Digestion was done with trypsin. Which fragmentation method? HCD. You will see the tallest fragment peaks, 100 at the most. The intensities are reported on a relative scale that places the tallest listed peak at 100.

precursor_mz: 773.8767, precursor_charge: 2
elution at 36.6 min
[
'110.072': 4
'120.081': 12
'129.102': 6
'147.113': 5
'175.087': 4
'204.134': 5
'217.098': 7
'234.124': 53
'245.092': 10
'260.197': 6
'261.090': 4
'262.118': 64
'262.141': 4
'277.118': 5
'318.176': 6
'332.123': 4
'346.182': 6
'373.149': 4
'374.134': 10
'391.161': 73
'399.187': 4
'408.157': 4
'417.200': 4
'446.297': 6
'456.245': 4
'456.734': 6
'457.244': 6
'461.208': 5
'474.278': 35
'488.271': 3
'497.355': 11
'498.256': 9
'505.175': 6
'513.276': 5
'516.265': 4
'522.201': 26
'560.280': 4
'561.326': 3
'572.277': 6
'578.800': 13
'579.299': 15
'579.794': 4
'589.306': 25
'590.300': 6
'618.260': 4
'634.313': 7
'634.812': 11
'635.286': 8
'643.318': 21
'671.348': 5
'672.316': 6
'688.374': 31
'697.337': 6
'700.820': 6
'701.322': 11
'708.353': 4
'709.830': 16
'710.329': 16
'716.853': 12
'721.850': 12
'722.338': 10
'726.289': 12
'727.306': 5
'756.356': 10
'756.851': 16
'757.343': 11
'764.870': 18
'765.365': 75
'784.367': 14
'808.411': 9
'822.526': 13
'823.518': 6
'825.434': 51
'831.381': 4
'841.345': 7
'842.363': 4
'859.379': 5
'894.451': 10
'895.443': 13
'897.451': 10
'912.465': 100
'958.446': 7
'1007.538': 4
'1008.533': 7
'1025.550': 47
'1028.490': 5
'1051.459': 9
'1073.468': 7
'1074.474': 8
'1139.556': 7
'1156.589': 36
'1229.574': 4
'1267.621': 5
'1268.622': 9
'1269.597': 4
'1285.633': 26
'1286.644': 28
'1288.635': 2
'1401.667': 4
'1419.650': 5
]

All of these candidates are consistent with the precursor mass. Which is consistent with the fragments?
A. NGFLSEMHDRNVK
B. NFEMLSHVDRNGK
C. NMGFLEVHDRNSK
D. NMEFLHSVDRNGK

B, i.e. NFEMLSHVDRNGK. b and y ions matched to peaks: 4 for A, 26 for B, 3 for C and 19 for D.

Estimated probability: 0.99
Annotation: 147.113 y1 +K, 204.134 y2 +G, 318.176 y3 +N, 474.278 y4 +R, 589.306 y5 +D, 688.374 y6 +V, 825.434 y7 +H, 912.465 y8 +S, 456.734 y8(2+), 1025.550 y9 +L, 513.276 y9(2+), 1156.589 y10 +M, 578.800 y10(2+), 1285.633 y11 +E, 643.318 y11(2+), 716.853 y12(2+) +F, 262.118 b2 +NF, 391.161 b3 +E, 522.201 b4 +M, 635.286 b5 +L, 859.379 b7 +SH, 958.446 b8 +V, 1073.468 b9 +D, 1229.574 b10 +R, 672.316 b11(2+) +N, 700.820 b12(2+) +G, 129.102 y1-H2O, 572.277 y5-NH3, 671.348 y6-NH3, 808.411 y7-NH3, 894.451 y8-H2O, 895.443 y8-NH3, 1007.538 y9-H2O, 1139.556 y10-NH3, 1267.621 y11-H2O, 634.313 y11-H2O(2+), 634.812 y11-NH3(2+), 245.092 b2-NH3, 373.149 b3-H2O, 374.134 b3-NH3, 505.175 b4-NH3, 618.260 b5-NH3, 234.124 a2, 831.381 a7, 764.870 precursor-H2O(2+), 765.365 precursor-NH3(2+), 261.090 internal EM, 277.118 internal FE, 408.157 internal FEM, 461.208 internal EMLS, 110.072 imm H, 120.081 imm F, 579.299 y10(2+) M+1, 1074.474 b9 M+1, 1286.644 y11 M+1